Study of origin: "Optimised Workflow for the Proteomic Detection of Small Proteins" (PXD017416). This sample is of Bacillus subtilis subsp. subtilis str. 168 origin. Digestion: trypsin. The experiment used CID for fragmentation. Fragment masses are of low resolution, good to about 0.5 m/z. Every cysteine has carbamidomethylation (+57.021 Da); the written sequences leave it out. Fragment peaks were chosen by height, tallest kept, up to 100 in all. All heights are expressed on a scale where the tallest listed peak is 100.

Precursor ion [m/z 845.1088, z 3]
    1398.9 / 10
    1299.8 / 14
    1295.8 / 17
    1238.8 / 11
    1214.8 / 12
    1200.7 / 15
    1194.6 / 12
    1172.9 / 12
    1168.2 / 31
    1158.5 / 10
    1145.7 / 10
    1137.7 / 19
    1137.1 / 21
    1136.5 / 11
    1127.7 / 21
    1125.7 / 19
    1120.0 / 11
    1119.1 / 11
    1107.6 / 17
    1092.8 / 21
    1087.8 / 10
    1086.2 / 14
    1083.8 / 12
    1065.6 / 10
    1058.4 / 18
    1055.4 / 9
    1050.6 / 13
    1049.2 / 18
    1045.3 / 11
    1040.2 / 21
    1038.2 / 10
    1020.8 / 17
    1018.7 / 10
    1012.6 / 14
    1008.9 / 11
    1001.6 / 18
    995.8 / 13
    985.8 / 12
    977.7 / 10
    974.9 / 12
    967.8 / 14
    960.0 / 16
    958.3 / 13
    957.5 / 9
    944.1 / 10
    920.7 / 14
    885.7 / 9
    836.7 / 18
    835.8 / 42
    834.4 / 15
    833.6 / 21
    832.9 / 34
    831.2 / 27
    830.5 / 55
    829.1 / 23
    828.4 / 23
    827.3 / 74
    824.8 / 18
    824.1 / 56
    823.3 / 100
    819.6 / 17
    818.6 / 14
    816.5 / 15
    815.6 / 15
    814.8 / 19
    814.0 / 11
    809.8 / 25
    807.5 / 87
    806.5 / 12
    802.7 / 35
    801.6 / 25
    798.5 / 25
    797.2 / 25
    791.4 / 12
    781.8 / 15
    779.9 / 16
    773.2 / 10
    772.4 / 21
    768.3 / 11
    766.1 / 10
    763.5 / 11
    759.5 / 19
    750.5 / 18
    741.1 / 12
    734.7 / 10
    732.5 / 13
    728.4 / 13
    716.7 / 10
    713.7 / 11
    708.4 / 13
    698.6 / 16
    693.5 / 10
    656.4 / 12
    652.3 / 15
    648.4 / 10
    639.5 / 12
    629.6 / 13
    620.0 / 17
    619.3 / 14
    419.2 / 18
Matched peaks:
807.5  y8
1168.2  y23^2
1137.1  b23^2
1125.7  b11
1058.4  b21^2
1001.6  b20^2
750.5  y7
419.2  y4
1107.6  b11-H2O
620.0  b12^2
1012.6  b10
619.3  y6
958.3  b19^2
728.4  b14^2
1238.8  b12
977.7  y10
1398.9  b13
648.4  y13^2
Best candidate: VVSGEVDRGILICGTGIGMSISANK 99%
Formula: C106H185N31O36S2; Calculated monoisotopic mass: 2532.3040 Da; Precursor mass error: +0.2 ppm; Species: Bacillus subtilis; Measured neutral mass: 2532.305 Da; Residues whose order the peaks leave open: S3-I10, G16-I17, S22-A23, N24-K25